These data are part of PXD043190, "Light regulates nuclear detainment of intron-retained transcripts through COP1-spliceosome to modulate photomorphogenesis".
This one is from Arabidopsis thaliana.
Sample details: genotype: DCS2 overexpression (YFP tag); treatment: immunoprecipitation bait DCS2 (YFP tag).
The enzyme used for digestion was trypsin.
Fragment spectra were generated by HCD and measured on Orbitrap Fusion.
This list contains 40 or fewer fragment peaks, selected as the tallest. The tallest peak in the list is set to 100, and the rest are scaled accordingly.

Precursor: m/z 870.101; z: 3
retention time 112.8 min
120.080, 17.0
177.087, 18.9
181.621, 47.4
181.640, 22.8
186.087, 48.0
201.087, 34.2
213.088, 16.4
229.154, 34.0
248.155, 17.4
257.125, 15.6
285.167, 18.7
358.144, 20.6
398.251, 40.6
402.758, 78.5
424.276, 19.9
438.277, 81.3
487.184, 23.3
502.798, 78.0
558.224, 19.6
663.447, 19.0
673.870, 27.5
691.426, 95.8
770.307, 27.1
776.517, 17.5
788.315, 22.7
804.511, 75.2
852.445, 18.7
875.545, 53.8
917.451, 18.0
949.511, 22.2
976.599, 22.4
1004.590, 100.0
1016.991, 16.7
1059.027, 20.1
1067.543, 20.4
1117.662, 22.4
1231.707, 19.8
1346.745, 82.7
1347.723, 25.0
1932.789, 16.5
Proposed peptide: QRIPPVLAELNDPMEEAETIANAS (very high, 98%)
Modifications: none
Calculated mass: 2607.2850 Da
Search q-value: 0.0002
Peptide ends: one end was not made by the enzyme
Order not shown by the fragments: Q1-R2, P5-V6, P13-E15, E16-N22, A23-S24
Ions assigned:
y2: 177.087
AN internal: 186.087
AE internal: 201.087
DP internal: 213.088
b4^2: 248.155
ANA internal: 257.125
b2: 285.167
PME internal: 358.144
b3: 398.251
b7^2: 402.758
b8^2: 438.277
PMEE internal: 487.184
b9^2: 502.798
PMEEA internal: 558.224
b12^2: 673.870
b6: 691.426
a7: 776.517
b7: 804.511
b15^2: 852.445
b8: 875.545
a9: 976.599
b9: 1004.590
b10: 1117.662
b11: 1231.707
b12: 1346.745